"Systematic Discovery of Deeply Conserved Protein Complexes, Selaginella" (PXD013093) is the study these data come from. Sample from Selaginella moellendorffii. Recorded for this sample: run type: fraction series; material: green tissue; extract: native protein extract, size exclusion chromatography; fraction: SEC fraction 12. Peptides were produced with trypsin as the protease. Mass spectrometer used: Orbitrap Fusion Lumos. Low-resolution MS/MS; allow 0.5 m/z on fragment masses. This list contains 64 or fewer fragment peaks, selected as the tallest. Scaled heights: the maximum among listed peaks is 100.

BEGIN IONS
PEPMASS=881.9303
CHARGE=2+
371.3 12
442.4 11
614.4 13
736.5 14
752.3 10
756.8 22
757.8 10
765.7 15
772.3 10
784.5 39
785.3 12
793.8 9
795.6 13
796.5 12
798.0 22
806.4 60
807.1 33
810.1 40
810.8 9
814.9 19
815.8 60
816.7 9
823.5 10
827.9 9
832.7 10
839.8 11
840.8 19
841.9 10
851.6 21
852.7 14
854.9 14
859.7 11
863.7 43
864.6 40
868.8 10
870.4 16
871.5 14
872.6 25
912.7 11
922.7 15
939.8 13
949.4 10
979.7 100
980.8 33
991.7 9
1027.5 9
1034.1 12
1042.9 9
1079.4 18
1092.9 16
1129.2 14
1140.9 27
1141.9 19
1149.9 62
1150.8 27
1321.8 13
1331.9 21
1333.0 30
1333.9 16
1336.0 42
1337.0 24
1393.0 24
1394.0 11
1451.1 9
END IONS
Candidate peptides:
* SGPADWGIGADFFAPVR - very strong, 99%
Modifications: none | Molecular formula: C82H115N21O23 | Calculated mass: 1761.8475 Da | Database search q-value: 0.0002 | Order not shown by the fragments: S1-G2, P3-A4, P15-R17
Explained peaks:
- 371.3: y3
- 442.4: y4
- 614.4: b6
- 736.5: y6
- 784.5: b8
- 785.3: b8 M+1
- 810.1: y15 2+
- 823.5: b9-H2O
- 851.6: y7
- 852.7: y7 M+1
- 912.7: b10
- 922.7: y8
- 979.7: y9
- 980.8: y9 M+1
- 1027.5: b11
- 1092.9: y10
- 1149.9: y11
- 1150.8: y11 M+1
- 1321.8: b13
- 1336.0: y12
- 1337.0: y12 M+1
- 1393.0: b14
- 1394.0: b14 M+1
- 1451.1: y13